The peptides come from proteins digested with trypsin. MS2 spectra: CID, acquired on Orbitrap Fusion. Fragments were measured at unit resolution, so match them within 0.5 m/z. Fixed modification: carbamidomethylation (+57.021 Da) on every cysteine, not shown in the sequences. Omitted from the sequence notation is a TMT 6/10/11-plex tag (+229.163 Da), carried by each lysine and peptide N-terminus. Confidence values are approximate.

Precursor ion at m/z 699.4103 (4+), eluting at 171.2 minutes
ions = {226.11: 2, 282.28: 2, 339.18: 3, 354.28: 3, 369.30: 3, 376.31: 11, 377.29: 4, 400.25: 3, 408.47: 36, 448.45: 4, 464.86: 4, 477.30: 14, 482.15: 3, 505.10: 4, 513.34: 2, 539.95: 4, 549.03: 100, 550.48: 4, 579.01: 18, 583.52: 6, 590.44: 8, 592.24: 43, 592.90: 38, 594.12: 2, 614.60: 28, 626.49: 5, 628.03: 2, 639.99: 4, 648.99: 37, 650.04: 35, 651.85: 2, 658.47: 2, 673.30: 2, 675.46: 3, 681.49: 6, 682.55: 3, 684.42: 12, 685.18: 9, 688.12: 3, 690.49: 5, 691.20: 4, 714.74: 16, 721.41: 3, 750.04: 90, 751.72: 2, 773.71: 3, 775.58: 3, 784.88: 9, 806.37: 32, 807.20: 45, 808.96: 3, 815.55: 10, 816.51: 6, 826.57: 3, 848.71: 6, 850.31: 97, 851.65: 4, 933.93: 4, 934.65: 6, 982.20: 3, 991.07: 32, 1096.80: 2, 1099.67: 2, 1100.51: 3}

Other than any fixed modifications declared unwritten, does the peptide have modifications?
Nope.

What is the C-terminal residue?
Lysine [K].

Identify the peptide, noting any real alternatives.
VALLAECLGAAEALSPALPQLTK - 99%

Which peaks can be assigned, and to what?
y1 = 376.31, y2 = 477.30, y3 = 590.44, y5 = 815.55, y5(2+) = 408.47, y8 = 1096.80, y8(2+) = 549.03, y10(2+) = 648.99, y11(2+) = 684.42, y13(2+) = 784.88, y15(2+) = 848.71, b2 = 400.25, b3 = 513.34, b4 = 626.49, b6 = 826.57, b8 = 1099.67, b9(2+) = 579.01, b10(2+) = 614.60, b12(2+) = 714.74, b13(2+) = 750.04, b14(2+) = 806.37, b15(2+) = 850.31, y1 13C = 377.29, y5 13C = 816.51

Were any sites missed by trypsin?
It has none.

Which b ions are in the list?
b2, b3, b4, b6, b8, b9, b10, b12, b13, b14 and b15.